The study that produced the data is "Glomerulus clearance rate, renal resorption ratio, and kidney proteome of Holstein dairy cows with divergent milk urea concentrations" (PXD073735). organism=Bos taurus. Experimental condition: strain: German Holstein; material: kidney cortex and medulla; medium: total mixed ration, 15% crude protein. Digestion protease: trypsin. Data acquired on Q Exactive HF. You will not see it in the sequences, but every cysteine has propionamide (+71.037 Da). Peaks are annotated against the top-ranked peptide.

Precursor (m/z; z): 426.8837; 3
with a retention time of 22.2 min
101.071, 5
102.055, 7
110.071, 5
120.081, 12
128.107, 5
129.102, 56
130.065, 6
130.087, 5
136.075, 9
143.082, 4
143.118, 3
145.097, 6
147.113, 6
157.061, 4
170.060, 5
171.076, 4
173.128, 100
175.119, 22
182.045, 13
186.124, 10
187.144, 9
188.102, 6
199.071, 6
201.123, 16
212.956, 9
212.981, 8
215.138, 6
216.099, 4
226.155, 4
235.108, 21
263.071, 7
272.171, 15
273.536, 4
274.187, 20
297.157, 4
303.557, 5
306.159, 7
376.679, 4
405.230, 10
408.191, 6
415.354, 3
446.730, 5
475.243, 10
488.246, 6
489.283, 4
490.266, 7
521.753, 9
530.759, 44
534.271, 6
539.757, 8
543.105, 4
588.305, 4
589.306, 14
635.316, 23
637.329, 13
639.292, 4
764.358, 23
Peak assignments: {"175.119": "y1 +R", "306.159": "y2 +M", "405.230": "y3 +V", "534.271": "y4 +E", "635.316": "y5 +T", "764.358": "y6 +E", "446.730": "y7^2 +K", "475.243": "y8^2 +G", "539.757": "y9^2 +E", "201.123": "b2 +SL", "530.759": "y9-H2O^2", "173.128": "a2", "186.124": "int(GK)", "102.055": "imm(E)"}
Potential peptides:
1) SLEGKETEVMR: 0.99
Calculated monoisotopic mass: 1277.6286 Da
Matched intensity: 45%
Backbone bonds with an ion: 9 of 10
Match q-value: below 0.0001
Organism: Bos taurus
Neutral mass: 1277.629 Da